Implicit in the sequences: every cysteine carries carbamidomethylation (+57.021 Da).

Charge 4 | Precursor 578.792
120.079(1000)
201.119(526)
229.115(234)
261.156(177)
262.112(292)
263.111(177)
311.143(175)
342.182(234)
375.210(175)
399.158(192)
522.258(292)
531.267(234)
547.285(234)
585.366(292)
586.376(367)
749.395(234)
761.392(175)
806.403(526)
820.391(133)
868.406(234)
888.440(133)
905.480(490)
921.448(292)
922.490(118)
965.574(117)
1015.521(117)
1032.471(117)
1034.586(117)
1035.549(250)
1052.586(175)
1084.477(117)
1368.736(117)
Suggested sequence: VEGTEPTTAFNLFVGNLNFNK [0.90]
Modified residues: none
Formula: C105H158N26O33
Calculated monoisotopic mass: 2311.1485 Da
Bond coverage: 6 of 20
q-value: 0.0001
From protein: Nucleolin (NCL, P19338)
Protein positions: 298-318
Precursor neutral mass: 2311.139 Da
Order not fixed by the main ion series: V1-E2, G3-F13, N16-L17, N18-F19, N20-K21
Peak assignments: 120.079: immonium F; 201.119: a(2); 806.403: y(7); 905.480: y(8); 522.258: y(4); 229.115: b(2); 749.395: y(6); 868.406: b(9)-H2O; 261.156: y(2); 888.440: y(8)-NH3

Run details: Sample: Homo sapiens. Recorded for this sample: strain: induced pluripotent stem cell line 606A1, passage 46; material: cell lysate. Protein cleavage by trypsin. Source instrument: TripleTOF 5600.